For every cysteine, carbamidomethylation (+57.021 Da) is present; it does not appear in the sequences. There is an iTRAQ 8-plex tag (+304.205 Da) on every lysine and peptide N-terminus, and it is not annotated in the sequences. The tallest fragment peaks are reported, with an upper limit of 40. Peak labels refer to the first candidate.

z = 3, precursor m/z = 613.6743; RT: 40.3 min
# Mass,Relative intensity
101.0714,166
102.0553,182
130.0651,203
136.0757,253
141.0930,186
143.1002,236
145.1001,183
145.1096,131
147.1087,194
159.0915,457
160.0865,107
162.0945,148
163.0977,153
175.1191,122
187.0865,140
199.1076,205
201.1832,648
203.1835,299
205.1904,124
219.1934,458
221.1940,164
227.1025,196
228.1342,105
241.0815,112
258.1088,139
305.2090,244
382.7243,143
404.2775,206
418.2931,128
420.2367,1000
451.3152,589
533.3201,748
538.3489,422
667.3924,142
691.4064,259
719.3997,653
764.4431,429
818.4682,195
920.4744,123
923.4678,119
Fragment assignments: 101.0714 immonium Q, 102.0553 immonium E, 159.0915 immonium W, 199.1076 internal-EP-CO, 227.1025 internal-EP, 228.1342 internal-VQ, 258.1088 internal-QE, 305.2090 intact tag, 382.7243 y4++, 420.2367 b1, 451.3152 y1, 533.3201 b2, 538.3489 y2, 667.3924 y3, 691.4064 a3, 719.3997 b3, 764.4431 y4, 818.4682 b4
Peptide call: DIWVQEPESK [0.99]
Modifications: only the fixed ones
Elemental formula: C69[13C]14H131N19[15N]2O25
Mass error: -1.3 ppm
Explained intensity: 59%
Backbone bonds with an ion: 8 of 9
Protein: Amine oxidase [flavin-containing] A (MAOA, P21397)
Location: 470-479
Protein's organism: Homo sapiens

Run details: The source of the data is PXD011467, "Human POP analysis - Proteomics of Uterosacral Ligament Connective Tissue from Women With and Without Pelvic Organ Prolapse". Sample: Homo sapiens. Enzymatic digestion was performed using trypsin. Mass spectrometer: Q Exactive.